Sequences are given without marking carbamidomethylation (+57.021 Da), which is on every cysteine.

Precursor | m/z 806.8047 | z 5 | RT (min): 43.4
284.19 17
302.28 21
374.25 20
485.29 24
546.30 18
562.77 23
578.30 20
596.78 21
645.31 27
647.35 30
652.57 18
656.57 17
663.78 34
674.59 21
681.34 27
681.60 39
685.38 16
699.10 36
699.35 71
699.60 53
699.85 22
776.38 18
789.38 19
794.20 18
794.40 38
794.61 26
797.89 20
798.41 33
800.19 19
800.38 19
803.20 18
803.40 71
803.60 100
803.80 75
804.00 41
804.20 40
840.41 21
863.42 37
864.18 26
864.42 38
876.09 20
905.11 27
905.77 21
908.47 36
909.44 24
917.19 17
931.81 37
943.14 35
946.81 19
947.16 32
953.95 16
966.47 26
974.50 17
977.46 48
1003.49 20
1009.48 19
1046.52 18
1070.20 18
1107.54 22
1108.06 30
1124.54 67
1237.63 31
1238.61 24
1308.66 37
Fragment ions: 546.30 y5; 647.35 y6 +T; 776.38 y7 +E; 863.42 y8 +S; 977.46 y9 +N; 1124.54 y10 +F; 562.77 y10++; 1237.63 y11 +I; 1308.66 y12 +A; 840.41 y16++; 946.81 y27+++; 1046.52 y30+++ +GNQ; 1070.20 y31+++ +A; 578.30 b5; 596.78 b11++; 1107.54 b21++; 931.81 b27+++; 803.20 prec-H2O^5; 803.40 prec-NH3^5; 803.60 prec-NH3^5 isotope; 803.80 prec-NH3^5 2nd isotope; 804.00 prec-NH3^5 3rd isotope; 864.42 y8 isotope
Proposed peptide: HTKPNPM(ox)AGNQGGIVEREAPIHASNVAIFNSETGKADR [0.90]
Molecular formula: C170H273N55O57S
Calculated mass: 4028.9875 Da
Matched intensity: 43%
Order not fixed by the main ion series: H1-N5, P6-M7, G9-Q11, G12-I21, A23-V26, G34-R38

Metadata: Digestion of the proteins employed trypsin. Fragmentation by HCD; spectra measured on Q Exactive HF-X.